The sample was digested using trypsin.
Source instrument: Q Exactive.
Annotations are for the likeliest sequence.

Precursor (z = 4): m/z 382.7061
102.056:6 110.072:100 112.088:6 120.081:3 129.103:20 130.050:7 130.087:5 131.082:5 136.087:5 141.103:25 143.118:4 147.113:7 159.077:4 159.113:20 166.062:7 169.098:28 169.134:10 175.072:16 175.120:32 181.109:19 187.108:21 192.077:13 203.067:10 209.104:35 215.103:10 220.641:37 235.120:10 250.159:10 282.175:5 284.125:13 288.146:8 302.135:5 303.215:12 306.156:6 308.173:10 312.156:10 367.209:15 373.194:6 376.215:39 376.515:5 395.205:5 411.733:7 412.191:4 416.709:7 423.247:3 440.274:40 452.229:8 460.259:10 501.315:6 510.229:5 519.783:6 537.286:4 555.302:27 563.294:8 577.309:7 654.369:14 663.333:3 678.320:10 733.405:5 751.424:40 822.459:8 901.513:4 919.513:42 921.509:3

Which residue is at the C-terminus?
R (arginine).

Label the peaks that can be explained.
* 175.12 = y1 +R
* 303.22 = y2 +K
* 440.27 = y3 +H
* 220.64 = y3²⁺
* 555.30 = y4 +D
* 654.37 = y5 +V
* 751.42 = y6 +P
* 376.22 = y6²⁺
* 822.46 = y7 +A
* 411.73 = y7²⁺
* 919.51 = y8 +P
* 460.26 = y8²⁺
* 215.10 = b2 +VD
* 302.14 = b3 +S
* 423.25 = y3-NH3
* 537.29 = y4-H2O
* 733.41 = y6-H2O
* 367.21 = y6-H2O²⁺
* 519.78 = y9-H2O²⁺
* 284.13 = b3-H2O
* 187.11 = a2
* 141.10 = int PA-CO
* 169.10 = int PA
* 175.07 = int DS-CO
* 181.11 = int AH-CO
* 203.07 = int DS
* 209.10 = int AH
* 235.12 = int HP
* 306.16 = int AHP
* 308.17 = int VAH
* 312.16 = int PVD
* 395.21 = int SVAH
* 577.31 = int PVDHK
* 110.07 = imm(H)
* 112.09 = imm(R-NH3)

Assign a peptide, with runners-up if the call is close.
- VDSVAHPAPVDHKR, almost certain

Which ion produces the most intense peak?
For m/z 110.072, the assignment is imm(H): the immonium ion of histidine.

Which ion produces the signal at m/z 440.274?
Peak m/z 440.274 -> y3: the last 3 residues (HKR), charge 1+.

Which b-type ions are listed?
b2 and b3.